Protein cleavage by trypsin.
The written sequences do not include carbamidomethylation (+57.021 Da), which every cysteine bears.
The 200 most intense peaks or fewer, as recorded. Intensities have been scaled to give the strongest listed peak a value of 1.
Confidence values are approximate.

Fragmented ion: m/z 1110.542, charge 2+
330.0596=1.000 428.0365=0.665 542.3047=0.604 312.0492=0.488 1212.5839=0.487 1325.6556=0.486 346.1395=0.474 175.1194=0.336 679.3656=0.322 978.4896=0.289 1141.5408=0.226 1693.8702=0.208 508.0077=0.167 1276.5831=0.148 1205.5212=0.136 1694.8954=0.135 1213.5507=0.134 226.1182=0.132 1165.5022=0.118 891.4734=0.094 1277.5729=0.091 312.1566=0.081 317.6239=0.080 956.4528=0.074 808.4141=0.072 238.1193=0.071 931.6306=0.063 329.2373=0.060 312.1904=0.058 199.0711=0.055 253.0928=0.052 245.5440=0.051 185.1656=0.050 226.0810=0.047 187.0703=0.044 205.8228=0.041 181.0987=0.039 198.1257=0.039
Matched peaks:
y1 +R 175.12
y6 542.30
y7 +H 679.37
y8 +E 808.41
y11 +YSM(+15.99) 1205.52
y12 +A 1276.58
y11-CH4SO 1141.54
y12-CH4SO 1212.58
y13-CH4SO 1325.66
y17-CH4SO 1693.87
b2-H2O 199.07
b3-H2O 346.14
PGA internal 226.12
PTL internal 312.19
ID: DTFVGPTLIAYSM(+15.99)EHPGAAAR [0.90]
Mods: oxidation on M13
Formula: C98H150N26O31S
Theoretical neutral mass: 2219.0681 Da
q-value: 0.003
Observed mass: 2219.069 Da
Stretches of unproven order: D1-I9, Y11-M13, P16-A20